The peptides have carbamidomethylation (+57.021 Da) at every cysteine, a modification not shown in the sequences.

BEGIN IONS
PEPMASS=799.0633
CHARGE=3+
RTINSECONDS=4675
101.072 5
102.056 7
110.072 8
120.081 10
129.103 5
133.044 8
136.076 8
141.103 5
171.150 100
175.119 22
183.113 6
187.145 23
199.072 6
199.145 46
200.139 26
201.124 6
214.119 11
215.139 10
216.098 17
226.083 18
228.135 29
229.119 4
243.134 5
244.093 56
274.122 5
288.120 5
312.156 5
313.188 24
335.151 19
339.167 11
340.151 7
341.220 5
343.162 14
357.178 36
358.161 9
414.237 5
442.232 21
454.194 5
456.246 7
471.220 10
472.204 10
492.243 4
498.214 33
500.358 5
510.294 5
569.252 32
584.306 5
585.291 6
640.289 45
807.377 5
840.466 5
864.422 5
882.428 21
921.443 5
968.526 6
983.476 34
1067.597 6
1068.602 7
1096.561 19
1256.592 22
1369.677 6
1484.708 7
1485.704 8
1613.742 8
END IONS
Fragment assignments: 175.119 is y1 +R; 335.151 is y2 +C; 498.214 is y3 +Y; 569.252 is y4 +A; 640.289 is y5 +A; 882.428 is y6 +K[GG]; 983.476 is y7 +T; 492.243 is y7^2+; 1096.561 is y8 +L; 1256.592 is y9 +C; 1369.677 is y10 +L; 1484.708 is y11 +D; 1613.742 is y12 +E; 807.377 is y12^2+; 199.145 is b2 +VV; 313.188 is b3 +N; 442.232 is b4 +E; 171.150 is a2; 414.237 is a4; 187.145 is LT-28 internal; 200.139 is IN-28 internal; 201.124 is DL-28 internal; 214.119 is VN internal; 215.139 is LT internal; 216.098 is NE-28 internal; 226.083 is NE-18 internal; 228.135 is IN internal; 229.119 is DL internal; 243.134 is EI internal; 244.093 is NE internal; 274.122 is LC internal; 339.167 is NEI-18 internal; 340.151 is IED-18 internal; 341.220 is INI internal; 343.162 is VNE internal; 357.178 is NEI internal; 358.161 is IED internal; 456.246 is VNEI internal; 471.220 is NEIN internal; 472.204 is NIED internal; 102.056 is immonium E; 133.044 is immonium C(cam); 136.076 is immonium Y; 1485.704 is y11 isotope
Proposed peptide: VVNEINIEDLCLTK[GG]AAYCR
How sure: very strong, 99%
Calculated monoisotopic mass: 2394.1672 Da
Precursor error: +0.4 ppm
Explained intensity: 88%
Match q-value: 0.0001
Species: Homo sapiens
Measured neutral mass: 2394.168 Da

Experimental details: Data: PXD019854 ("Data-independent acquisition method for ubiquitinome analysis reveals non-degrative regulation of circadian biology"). This sample is of Homo sapiens origin. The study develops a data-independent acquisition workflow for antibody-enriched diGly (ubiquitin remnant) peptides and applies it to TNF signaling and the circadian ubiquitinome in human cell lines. Conditions of this sample: strain: U2OS; material: cells; treatment: MG132 (proteasome inhibitor); dose: 10 µM; time: 4 h; medium: DMEM with 10% fetal bovine serum; extract: diGly (K-ε-GG) antibody enrichment; fraction: pool P2. The digesting enzyme was trypsin. Data were collected with HCD fragmentation on Q Exactive.